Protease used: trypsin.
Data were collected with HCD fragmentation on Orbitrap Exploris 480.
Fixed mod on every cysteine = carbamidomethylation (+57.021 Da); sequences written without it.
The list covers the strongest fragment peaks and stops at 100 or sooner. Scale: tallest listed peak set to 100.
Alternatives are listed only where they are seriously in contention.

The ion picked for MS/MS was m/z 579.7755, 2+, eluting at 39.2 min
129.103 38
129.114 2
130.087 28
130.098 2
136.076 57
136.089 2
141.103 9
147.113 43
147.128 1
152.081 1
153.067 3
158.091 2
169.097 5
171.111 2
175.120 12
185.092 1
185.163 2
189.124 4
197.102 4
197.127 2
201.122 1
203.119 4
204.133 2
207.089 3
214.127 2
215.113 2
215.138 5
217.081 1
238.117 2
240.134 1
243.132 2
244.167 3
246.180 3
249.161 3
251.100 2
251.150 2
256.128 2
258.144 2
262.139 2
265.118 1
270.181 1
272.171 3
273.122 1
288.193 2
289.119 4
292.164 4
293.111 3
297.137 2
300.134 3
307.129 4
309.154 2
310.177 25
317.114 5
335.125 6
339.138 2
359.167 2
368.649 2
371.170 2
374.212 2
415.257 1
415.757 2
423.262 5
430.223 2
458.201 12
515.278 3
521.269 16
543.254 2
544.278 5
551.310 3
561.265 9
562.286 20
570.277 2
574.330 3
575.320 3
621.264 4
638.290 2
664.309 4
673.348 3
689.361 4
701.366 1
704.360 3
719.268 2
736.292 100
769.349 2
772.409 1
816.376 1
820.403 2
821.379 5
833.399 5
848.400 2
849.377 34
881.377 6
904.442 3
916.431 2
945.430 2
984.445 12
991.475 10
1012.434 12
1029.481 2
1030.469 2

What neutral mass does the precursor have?
Subtract 1.00728 from the m/z and multiply the result by 2: 1157.536 Da.

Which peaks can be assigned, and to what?
147.113 is y1 +K; 310.177 is y2 +Y; 423.262 is y3 +I; 816.376 is y6 +DYD; 945.430 is y7 +E; 214.127 is b2 +GR; 458.201 is b4 +ED; 621.264 is b5 +Y; 736.292 is b6 +D; 368.649 is b6^2; 849.377 is b7 +I; 1012.434 is b8 +Y; 129.103 is y1-H2O; 130.087 is y1-NH3; 292.164 is y2-H2O; 197.102 is b2-NH3; 719.268 is b6-NH3; 821.379 is a7; 984.445 is a8; 129.114 is imm. R; 136.076 is imm. Y

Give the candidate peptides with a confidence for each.
* GREDYDIYK | 0.99

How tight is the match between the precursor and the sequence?
The m/z calculates to 579.7749, so the error is +1.0 ppm.

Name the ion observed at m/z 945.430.
m/z 945.430 = y7; the last 7 residues (EDYDIYK), charge 1+.